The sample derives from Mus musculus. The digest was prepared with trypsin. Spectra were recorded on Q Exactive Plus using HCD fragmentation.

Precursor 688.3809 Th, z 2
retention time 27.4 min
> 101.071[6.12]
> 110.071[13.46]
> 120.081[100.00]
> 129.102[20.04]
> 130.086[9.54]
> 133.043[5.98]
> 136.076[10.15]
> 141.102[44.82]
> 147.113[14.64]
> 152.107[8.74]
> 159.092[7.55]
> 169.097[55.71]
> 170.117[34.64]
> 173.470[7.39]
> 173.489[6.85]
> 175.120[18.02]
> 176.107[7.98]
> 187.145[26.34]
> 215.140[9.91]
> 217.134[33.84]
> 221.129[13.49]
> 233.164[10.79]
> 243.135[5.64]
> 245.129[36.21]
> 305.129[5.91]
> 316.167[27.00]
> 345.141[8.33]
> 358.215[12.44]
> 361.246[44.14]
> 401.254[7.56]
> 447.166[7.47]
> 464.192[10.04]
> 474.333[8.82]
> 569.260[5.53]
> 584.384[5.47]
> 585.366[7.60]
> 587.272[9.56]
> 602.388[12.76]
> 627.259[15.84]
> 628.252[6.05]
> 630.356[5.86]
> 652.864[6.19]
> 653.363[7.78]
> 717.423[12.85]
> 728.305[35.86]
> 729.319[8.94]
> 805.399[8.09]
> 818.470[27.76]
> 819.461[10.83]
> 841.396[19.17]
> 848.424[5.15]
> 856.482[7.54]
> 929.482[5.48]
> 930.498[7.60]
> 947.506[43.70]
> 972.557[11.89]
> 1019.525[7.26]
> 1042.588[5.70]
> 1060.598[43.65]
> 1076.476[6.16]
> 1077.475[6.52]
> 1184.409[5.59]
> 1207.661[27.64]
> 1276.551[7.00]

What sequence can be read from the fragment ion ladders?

In neutral form, the 2+ precursor at m/z 688.3809 has a mass of 1374.747 Da.

Stepping through the y ions from the C-terminus, beginning from water plus a proton (19.018):
y1 147.113: +128.095 = K
y? 361.246: +214.133 = maybe L/I + T; order not shown
y? 474.333: +113.087 = L/I
y? 602.388: +128.055 = Q
y? 717.423: +115.035 = D
y? 818.470: +101.047 = T
y? 947.506: +129.036 = E
y? 1060.598: +113.092 = L/I
y? 1207.661: +147.063 = F
Mass difference, last y ion to MH+: 168.09 = maybe A + P; order not shown

b series (read from the N-terminus; start 1.007, a proton):
b2 169.097: +168.090 = maybe A + P; order not shown
b3 316.167: +147.070 = F

Putting the steps together: {168.090}FLETDQL{214.133}K. This is not a full sequence. Each L may be isoleucine.

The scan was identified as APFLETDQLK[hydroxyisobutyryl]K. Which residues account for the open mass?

168.090 Da is AP, whose residues add up to 168.090.
214.133 Da is K[hydroxyisobutyryl], whose residues add up to 214.132.
Peptide mass: 1374.739 Da (calculated).

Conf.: 90%
Peak annotations:
- immonium Q, 101.07
- immonium F, 120.08
- y(1)-H2O, 129.10
- y(1)-NH3, 130.09
- a(2), 141.10
- y(1), 147.11
- b(2), 169.10
- int LE-CO, 215.14
- int PF-CO, 217.13
- int LE, 243.14
- int PF, 245.13
- b(3), 316.17
- int TDQ, 345.14
- int PFL, 358.22
- y(2), 361.25
- y(3), 474.33
- y(4)-NH3, 585.37
- y(4), 602.39
- y(10) 2+, 652.86
- y(10) 2+ 13C, 653.36
- y(5), 717.42
- y(6), 818.47
- y(7)-H2O, 929.48
- y(7), 947.51
- y(8)-H2O, 1042.59
- y(8), 1060.60
- y(9), 1207.66